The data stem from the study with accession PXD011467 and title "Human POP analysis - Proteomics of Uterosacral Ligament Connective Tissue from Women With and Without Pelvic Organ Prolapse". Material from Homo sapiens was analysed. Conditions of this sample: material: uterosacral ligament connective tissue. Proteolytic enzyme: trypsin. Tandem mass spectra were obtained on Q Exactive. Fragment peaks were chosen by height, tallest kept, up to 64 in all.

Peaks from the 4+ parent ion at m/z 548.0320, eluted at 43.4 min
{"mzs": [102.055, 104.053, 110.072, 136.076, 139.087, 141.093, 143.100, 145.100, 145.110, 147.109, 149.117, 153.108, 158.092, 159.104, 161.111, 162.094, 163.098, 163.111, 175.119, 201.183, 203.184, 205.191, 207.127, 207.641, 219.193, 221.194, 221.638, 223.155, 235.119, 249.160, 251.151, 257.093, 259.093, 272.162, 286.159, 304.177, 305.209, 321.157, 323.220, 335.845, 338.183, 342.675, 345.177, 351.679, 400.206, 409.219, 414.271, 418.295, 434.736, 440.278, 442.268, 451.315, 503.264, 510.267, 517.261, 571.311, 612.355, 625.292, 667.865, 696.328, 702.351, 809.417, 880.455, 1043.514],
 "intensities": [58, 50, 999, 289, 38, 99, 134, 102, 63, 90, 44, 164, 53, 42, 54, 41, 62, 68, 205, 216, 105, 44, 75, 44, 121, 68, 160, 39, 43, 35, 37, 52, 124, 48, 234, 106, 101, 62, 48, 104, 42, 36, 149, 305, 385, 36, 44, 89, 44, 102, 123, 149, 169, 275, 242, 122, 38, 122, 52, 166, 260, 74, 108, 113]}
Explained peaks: 102.055 = immonium E | 104.053 = immonium M | 110.072 = immonium H | 136.076 = immonium Y | 158.092 = y1-17 | 175.119 = y1 | 221.638 = b1^2 | 223.155 = internal-HI-28 | 235.119 = internal-PH | 251.151 = internal-HI | 286.159 = b2^2 | 305.209 = cleaved tag | 321.157 = y2-17 | 338.183 = y2 | 342.675 = b3-18^2 | 345.177 = b6^3 | 351.679 = b3^2 | 400.206 = b4^2 | 409.219 = y3 | 414.271 = a1 | 442.268 = b1 | 510.267 = y4 | 517.261 = b6^2 | 571.311 = b2 | 625.292 = y5 | 696.328 = y6 | 702.351 = b3 | 809.417 = y7 | 880.455 = y8 | 1043.514 = y9
Best hit: [iTRAQ8plex]-HEMPPHIYAIADTAYR
Confidence: near certain, 99%
PTMs: an iTRAQ 8-plex tag on the N-terminus | Calculated mass: 2188.1042 Da | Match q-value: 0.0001 | From protein: Myosin-11 (MYH11, P35749) | Species: Homo sapiens